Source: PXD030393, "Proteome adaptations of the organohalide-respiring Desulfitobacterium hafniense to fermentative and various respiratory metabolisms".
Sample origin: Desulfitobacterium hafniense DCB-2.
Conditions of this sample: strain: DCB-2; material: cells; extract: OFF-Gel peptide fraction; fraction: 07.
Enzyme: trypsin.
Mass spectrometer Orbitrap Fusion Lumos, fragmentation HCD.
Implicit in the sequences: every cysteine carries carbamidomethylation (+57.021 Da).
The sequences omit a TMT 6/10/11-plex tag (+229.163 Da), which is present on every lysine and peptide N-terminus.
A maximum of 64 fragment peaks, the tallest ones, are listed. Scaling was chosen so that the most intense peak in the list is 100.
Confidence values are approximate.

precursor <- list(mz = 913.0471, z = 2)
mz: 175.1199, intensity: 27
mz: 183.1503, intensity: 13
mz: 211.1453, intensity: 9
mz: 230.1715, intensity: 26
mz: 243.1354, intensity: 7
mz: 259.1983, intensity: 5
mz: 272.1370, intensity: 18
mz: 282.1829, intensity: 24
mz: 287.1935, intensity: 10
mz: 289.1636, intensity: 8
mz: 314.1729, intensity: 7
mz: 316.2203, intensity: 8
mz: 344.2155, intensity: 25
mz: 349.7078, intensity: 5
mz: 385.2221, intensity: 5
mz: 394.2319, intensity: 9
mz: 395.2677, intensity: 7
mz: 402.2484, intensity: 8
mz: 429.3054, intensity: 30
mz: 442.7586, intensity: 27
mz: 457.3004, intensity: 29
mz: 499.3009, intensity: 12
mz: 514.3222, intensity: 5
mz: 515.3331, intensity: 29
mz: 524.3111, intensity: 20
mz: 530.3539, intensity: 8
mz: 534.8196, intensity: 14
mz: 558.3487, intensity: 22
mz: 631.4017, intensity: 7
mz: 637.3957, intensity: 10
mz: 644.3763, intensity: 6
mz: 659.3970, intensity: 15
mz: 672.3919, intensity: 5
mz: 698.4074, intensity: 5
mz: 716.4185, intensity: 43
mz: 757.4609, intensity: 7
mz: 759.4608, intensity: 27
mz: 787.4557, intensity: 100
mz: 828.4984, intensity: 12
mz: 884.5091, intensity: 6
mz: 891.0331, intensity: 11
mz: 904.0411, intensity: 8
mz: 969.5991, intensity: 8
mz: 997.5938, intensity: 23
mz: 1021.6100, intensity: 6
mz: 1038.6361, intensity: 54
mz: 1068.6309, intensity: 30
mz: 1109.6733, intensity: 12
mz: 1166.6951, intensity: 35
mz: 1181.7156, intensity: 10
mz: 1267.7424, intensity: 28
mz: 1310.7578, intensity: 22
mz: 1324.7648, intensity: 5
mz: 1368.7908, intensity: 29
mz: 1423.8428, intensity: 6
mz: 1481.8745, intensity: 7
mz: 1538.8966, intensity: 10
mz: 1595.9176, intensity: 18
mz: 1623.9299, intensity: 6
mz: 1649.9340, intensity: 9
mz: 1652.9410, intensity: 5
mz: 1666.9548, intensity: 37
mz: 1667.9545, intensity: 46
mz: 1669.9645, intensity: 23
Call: GGLTTGAPIALEIINR
Confidence in the match: confident
Mods: only the fixed ones; Elemental formula: C78[13C]4H142N21[15N]O24; Calculated monoisotopic mass: 1824.0672 Da; Error: +6.8 ppm; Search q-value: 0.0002; Source protein: Chorismate synthase (aroC, B8FQ92); Residues: 64-79; Precursor neutral mass: 1824.080 Da
Explained peaks: 175.1199 [y1], 183.1503 [int(PI-CO)], 211.1453 [int(PI)], 230.1715 [whole tag], 243.1354 [int(LE)], 259.1983 [a1], 272.1370 [y2-NH3], 282.1829 [int(API)], 287.1935 [b1], 289.1636 [y2], 314.1729 [int(ALE)], 316.2203 [a2], 344.2155 [b2], 385.2221 [y3-NH3], 395.2677 [int(PIAL)], 402.2484 [y3], 429.3054 [a3], 457.3004 [b3], 515.3331 [y4], 524.3111 [int(PIALE)], 530.3539 [a4], 558.3487 [b4], 631.4017 [a5], 637.3957 [int(PIALEI)], 644.3763 [y5], 659.3970 [b5], 698.4074 [b6-H2O], 716.4185 [b6], 757.4609 [y6], 759.4608 [a7], 787.4557 [b7], 828.4984 [y7], 884.5091 [b8], 904.0411 [p-H2O²⁺], 969.5991 [a9], 997.5938 [b9], 1021.6100 [y9-NH3], 1038.6361 [y9], 1068.6309 [b10], 1109.6733 [y10], 1166.6951 [y11], 1181.7156 [b11], 1267.7424 [y12], 1310.7578 [b12], 1368.7908 [y13], 1423.8428 [b13], 1481.8745 [y14], 1538.8966 [y15]